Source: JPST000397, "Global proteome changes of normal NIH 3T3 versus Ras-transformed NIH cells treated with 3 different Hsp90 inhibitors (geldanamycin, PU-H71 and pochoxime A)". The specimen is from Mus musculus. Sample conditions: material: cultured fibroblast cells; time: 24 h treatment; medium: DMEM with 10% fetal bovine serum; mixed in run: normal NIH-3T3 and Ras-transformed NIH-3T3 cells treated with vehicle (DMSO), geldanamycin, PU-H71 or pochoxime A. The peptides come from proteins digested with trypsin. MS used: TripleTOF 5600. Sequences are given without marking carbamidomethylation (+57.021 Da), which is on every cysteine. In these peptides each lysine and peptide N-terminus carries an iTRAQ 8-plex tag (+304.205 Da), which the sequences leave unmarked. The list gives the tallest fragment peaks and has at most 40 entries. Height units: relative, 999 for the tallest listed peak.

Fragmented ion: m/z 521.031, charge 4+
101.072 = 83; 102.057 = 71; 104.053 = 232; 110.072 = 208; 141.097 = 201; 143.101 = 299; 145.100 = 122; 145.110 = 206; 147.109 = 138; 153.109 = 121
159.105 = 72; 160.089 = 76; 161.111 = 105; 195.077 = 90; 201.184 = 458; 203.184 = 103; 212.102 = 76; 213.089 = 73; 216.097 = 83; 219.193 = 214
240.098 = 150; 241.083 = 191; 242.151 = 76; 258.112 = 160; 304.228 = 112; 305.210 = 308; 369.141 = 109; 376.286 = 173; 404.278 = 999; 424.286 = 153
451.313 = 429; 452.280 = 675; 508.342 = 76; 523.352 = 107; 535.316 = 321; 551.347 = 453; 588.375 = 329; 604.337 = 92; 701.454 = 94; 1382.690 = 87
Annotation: 451.31 [y1], 508.34 [y2], 452.28 [b1], 551.35 [b2], 1382.69 [y9-NH3], 424.29 [a1], 523.35 [a2], 101.07 [imm. Q], 102.06 [imm. E], 104.05 [imm. M], 305.21 [whole tag]
Top candidate: FVMQEEFSRDGK (probable, 90%)
Molecular formula: C78[13C]14H145N23[15N]2O27S
Protein's organism: Mus musculus
Stretches of unproven order: M3-D10